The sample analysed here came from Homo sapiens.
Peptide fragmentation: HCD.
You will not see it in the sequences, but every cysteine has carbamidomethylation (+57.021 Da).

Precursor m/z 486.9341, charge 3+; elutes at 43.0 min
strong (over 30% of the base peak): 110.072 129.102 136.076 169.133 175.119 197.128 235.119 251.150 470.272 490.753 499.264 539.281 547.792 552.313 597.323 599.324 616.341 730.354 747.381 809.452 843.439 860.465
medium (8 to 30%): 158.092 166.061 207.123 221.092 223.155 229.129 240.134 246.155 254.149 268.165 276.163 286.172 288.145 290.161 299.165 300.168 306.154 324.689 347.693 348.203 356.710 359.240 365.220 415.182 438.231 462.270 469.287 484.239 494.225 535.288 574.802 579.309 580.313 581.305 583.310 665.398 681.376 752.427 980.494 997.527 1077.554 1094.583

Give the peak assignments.
175.119 = y1, 246.155 = y2, 359.240 = y3, 616.341 = y5, 747.381 = y6, 860.465 = y7, 997.527 = y8, 499.264 = y8^2, 1094.583 = y9, 547.792 = y9^2, 583.310 = y10^2, 681.376 = y12^2, 365.220 = b4, 462.270 = b5, 599.324 = b6, 300.168 = b6^2, 356.710 = b7^2, 158.092 = y1-NH3, 229.129 = y2-NH3, 469.287 = y4-H2O, 470.272 = y4-NH3, 730.354 = y6-NH3, 980.494 = y8-NH3, 490.753 = y8-NH3^2, 1077.554 = y9-NH3, 539.281 = y9-NH3^2, 574.802 = y10-NH3^2, 169.133 = internal PV-CO, 197.128 = internal PV, 207.123 = internal PH-CO, 223.155 = internal HL-CO, 235.119 = internal PH, 251.150 = internal HL, 268.165 = internal PVA, 306.154 = internal APH, 348.203 = internal PHL, 110.072 = imm(H)

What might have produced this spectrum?
PPVAPHLMEQLAR
Certainty: 99%

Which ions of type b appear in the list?
b4, b5, b6 and b7.